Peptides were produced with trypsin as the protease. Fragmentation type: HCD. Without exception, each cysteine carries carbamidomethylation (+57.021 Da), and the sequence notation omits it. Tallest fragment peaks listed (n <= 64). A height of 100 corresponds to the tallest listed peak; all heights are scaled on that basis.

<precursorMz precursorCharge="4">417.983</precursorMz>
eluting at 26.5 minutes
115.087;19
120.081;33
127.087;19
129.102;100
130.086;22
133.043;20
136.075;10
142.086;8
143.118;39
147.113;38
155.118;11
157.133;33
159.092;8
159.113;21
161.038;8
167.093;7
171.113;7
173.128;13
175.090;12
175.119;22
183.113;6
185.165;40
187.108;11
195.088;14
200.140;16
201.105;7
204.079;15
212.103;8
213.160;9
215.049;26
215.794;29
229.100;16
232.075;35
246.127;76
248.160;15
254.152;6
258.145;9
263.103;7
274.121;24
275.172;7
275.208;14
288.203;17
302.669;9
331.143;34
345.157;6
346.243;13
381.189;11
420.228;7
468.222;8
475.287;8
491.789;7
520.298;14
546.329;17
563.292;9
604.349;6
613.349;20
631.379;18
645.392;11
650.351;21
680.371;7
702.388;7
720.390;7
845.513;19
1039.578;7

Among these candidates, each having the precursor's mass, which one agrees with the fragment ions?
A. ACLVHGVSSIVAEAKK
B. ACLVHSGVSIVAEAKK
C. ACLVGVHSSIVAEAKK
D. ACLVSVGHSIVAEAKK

Answer: D

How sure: 99%
Peak assignments: 147.113 = y1 | 275.208 = y2 | 346.243 = y3 | 475.287 = y4 | 546.329 = y5 | 645.392 = y6 | 845.513 = y8 | 491.789 = y9++ | 1039.578 = y10 | 520.298 = y10++ | 613.349 = y12++ | 232.075 = b2 | 345.157 = b3 | 129.102 = y1-H2O | 130.086 = y1-NH3 | 604.349 = y12-H2O++ | 204.079 = a2 | 381.189 = internal SVGH | 133.043 = imm C(cam)